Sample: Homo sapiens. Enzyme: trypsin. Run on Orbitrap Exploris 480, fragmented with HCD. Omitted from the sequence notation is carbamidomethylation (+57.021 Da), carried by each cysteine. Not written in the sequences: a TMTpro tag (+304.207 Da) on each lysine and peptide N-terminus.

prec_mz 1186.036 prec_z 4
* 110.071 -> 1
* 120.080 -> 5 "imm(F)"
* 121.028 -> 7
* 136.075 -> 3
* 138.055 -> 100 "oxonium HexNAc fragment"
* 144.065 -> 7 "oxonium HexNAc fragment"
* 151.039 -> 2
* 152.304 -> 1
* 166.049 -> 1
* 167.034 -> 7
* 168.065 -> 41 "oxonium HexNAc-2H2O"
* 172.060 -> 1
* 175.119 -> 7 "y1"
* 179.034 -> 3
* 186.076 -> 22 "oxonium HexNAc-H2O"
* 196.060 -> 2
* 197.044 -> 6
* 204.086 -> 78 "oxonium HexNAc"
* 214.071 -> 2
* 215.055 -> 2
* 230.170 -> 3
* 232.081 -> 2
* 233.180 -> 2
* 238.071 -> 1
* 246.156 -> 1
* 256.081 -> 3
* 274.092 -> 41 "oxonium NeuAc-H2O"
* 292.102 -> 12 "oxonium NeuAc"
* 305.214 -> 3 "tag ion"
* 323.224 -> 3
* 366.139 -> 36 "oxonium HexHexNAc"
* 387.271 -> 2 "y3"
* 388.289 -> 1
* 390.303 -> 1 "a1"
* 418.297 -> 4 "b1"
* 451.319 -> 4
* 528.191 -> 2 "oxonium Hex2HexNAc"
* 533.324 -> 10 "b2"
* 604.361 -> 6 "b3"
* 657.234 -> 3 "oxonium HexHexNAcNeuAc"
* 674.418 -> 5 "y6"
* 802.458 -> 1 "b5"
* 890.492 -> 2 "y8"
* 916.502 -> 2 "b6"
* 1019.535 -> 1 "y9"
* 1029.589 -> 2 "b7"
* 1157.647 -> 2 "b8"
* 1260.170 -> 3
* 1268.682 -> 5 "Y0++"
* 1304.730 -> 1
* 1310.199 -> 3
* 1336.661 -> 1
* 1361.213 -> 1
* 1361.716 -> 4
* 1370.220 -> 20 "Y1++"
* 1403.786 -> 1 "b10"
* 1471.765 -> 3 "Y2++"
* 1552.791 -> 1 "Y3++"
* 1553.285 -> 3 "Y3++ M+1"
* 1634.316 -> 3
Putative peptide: LDAPTNLQFVN[+2204.7724]ETDSTVLVR
Match probability: 0.90
Calculated monoisotopic mass: 4740.1230 Da
Protein: Fibronectin (FN1, P02751)
Protein positions: 997-1016
Taxon: Homo sapiens
Neutral mass: 4740.115 Da
Residues the ladder does not order: P4-T5, F9-V10, T13-D14, S15-V17, L18-V19